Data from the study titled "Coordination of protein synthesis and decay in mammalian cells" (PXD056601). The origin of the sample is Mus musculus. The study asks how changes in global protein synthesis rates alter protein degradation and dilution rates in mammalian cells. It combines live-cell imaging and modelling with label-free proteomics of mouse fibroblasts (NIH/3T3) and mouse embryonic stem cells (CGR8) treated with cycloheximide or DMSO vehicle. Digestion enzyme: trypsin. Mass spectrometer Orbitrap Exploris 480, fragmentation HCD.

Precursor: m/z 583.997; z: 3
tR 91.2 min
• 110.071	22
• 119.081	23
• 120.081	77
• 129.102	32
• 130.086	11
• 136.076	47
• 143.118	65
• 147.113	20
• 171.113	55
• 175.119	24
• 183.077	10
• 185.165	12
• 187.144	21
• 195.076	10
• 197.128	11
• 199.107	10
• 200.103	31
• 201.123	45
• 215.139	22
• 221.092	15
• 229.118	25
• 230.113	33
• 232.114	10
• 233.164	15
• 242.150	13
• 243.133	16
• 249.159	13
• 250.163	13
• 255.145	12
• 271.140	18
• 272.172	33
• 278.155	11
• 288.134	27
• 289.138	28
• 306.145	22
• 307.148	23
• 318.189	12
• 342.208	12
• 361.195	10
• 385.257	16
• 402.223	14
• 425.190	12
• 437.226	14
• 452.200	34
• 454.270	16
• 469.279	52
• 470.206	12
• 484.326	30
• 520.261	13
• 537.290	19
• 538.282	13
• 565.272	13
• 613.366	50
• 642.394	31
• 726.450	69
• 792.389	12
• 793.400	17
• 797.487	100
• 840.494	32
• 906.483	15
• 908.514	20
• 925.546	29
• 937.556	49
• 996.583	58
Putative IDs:
* TQVELLEPPTPELKR 90%
PTMs: none; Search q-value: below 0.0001; Protein: Glycogen [starch] synthase, muscle (Gys1, Q9Z1E4); Order not fixed by the main ion series: T1-Q2, V3-E7, P9-T10, P11-K14
Marked peaks: 469.279 is y8++, 230.113 is b2, 840.494 is y7, 642.394 is y5, 175.119 is y1
Likely also present: AVAQALEVIPR, charge 2, m/z 583.85; its peaks: 171.113 is b2, 242.150 is b3, 272.172 is y2, 385.257 is y3, 484.326 is y4, 613.366 is y5, 726.450 is y6, 797.487 is y7, 925.546 is y8, 996.583 is y9